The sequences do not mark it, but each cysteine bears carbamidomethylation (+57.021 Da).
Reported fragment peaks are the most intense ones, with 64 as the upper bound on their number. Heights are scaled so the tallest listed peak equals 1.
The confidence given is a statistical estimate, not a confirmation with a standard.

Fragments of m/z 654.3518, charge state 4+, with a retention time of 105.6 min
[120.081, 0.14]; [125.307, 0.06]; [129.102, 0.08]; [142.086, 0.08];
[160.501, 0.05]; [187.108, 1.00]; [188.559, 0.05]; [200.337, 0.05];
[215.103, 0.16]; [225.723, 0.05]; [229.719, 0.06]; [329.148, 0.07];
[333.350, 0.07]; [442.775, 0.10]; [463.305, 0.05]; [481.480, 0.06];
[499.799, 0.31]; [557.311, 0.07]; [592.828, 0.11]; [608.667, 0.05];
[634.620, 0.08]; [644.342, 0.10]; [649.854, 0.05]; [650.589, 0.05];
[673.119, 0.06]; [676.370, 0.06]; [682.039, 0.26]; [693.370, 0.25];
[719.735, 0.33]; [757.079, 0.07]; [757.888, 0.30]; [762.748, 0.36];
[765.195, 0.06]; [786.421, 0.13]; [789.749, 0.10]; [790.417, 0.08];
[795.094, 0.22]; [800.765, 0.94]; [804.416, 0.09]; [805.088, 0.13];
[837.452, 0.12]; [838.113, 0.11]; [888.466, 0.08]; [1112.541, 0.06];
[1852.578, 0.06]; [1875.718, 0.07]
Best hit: DVNELLRFIESNADNGRTPKLGR (0.90)
Mods: none
Calculated monoisotopic mass: 2613.3623 Da
Matched intensity: 69%
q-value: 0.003
Measured neutral mass: 2613.378 Da
Order not shown by the fragments: D1-V2, R7-I9, G16-L21, G22-R23
Peak labels:
F immonium	120.081
a2	187.108
b2	215.103
b3	329.148
y8++	442.775
y9++	499.799
y10++	557.311
y11++	592.828
y17+++	644.342
y12++	649.854
y18+++	682.039
y13++	693.370
y19+++	719.735
y14++	757.888
y20+++	762.748
b21+++	795.094
y21+++	800.765

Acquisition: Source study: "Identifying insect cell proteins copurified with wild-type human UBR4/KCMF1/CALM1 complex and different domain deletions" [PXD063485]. The sample was taken from Trichoplusia ni. Sample conditions: strain: High Five cells; material: purified recombinant human UBR4/KCMF1/CALM1 complex with copurified insect proteins; extract: HisTrap affinity and size-exclusion purification. For digestion, Asp-N was used. Run on Orbitrap Exploris 480, fragmented with HCD.